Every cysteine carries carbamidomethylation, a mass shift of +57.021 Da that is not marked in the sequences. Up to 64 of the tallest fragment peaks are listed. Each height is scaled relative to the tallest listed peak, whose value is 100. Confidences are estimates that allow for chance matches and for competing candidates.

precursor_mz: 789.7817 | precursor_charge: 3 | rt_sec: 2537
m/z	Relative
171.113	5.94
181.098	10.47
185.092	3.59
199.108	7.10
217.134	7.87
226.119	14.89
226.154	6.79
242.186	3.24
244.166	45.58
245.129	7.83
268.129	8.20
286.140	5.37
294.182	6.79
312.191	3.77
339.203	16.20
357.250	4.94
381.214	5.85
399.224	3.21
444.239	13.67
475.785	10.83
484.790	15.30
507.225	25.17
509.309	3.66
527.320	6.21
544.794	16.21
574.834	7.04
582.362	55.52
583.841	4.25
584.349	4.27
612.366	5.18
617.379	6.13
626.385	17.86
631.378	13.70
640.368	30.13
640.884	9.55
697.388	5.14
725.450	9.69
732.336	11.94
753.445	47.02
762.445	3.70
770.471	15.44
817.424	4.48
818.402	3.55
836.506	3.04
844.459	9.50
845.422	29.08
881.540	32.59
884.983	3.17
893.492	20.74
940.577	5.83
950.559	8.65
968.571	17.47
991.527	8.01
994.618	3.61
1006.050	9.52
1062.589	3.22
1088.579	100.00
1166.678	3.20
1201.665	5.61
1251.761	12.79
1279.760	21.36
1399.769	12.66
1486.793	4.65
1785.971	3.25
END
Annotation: 244.166 y2 +PK | 357.250 y3 +I | 582.362 y5 +PQ | 697.388 y6 +D | 844.459 y7 +F | 991.527 y8 +F | 1088.579 y9 +P | 544.794 y9^2 | 1201.665 y10 +I | 1399.769 y12 +PT | 1486.793 y13 +S | 444.239 b4 | 753.445 b7 +PVL | 881.540 b8 +K | 968.571 b9 +S | 484.790 b9^2 | 1166.678 b11 +PT | 583.841 b11^2 | 1279.760 b12 +I | 762.445 b14^2 +PF | 1785.971 b16 +FD | 893.492 b16^2 | 1006.050 b18^2 +PQ | 1062.589 b19^2 +I | 226.154 y2-H2O | 950.559 b9-H2O | 475.785 b9-H2O^2 | 574.834 b11-H2O^2 | 631.378 b12-H2O^2 | 884.983 b16-NH3^2 | 725.450 a7 | 940.577 a9 | 1251.761 a12 | 171.113 int PT-CO | 181.098 int PT-H2O | 185.092 int SP | 199.108 int PT | 217.134 int PF-CO | 226.119 int PQ | 242.186 int LK | 245.129 int PF | 268.129 int SPT-H2O | 286.140 int SPT | 294.182 int PTI-H2O | 312.191 int PTI | 339.203 int PQI | 399.224 int SPTI | 507.225 int PFFD | 732.336 int PFFDPQ
Ranking: {"GRVMPVLKSPTIPFFDPQIPK": "99%"}
Error: +2.0 ppm
Matched intensity: 82%
Bonds covered: 12 of 20
Source protein: Beta-casein (CSN2, P05814)
Position in protein: 112-132
Species: Homo sapiens
Precursor neutral mass: 2366.323 Da

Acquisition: The specimen is from Homo sapiens. Sample details: material: breast milk. Digestion of the proteins employed trypsin. Fragmentation technique: HCD.